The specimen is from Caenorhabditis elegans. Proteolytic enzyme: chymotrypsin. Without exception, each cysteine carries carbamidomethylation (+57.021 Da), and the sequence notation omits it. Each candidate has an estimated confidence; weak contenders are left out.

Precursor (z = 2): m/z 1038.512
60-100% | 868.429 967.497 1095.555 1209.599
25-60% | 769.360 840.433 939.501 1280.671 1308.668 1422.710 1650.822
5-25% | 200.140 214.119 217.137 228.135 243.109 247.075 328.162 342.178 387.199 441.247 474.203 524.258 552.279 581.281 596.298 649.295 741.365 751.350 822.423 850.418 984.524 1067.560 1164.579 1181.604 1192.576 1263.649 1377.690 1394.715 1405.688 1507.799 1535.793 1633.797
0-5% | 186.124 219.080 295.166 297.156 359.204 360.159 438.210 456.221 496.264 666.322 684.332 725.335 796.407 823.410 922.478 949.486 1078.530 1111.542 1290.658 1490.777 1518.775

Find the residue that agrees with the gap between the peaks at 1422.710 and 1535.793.
Here the gap is 113.083, a match for leucine or isoleucine (L/I) with its residue mass of 113.084.

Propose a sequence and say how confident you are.
RTEHGSTVVQNVNIDMIY
Posterior probability: 99%

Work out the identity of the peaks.
295.166 (y2), 387.199 (b3), 524.258 (b4), 581.281 (b5), 769.360 (b7), 868.429 (b8), 967.497 (b9), 1095.555 (b10), 1209.599 (b11), 1308.668 (b12), 1422.710 (b13), 1535.793 (b14), 1650.822 (b15), 751.350 (b7-H2O), 850.418 (b8-H2O), 949.486 (b9-H2O), 1078.530 (b10-NH3), 1192.576 (b11-NH3), 596.298 (b11-H2O++), 1290.658 (b12-H2O), 1405.688 (b13-NH3), 1518.775 (b14-NH3), 1633.797 (b15-NH3), 359.204 (a3), 496.264 (a4), 741.365 (a7), 840.433 (a8), 939.501 (a9), 1067.560 (a10), 1181.604 (a11), 1280.671 (a12), 1394.715 (a13), 1507.799 (a14), 186.124 (int NV-CO), 200.140 (int VQ-CO), 214.119 (int NV), 219.080 (int DM-CO), 228.135 (int VQ), 243.109 (int QN), 247.075 (int DM), 328.162 (int NVN), 342.178 (int VQN), 360.159 (int IDM), 441.247 (int VVQN), 456.221 (int QNVN), 474.203 (int NIDM)

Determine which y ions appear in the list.
y2.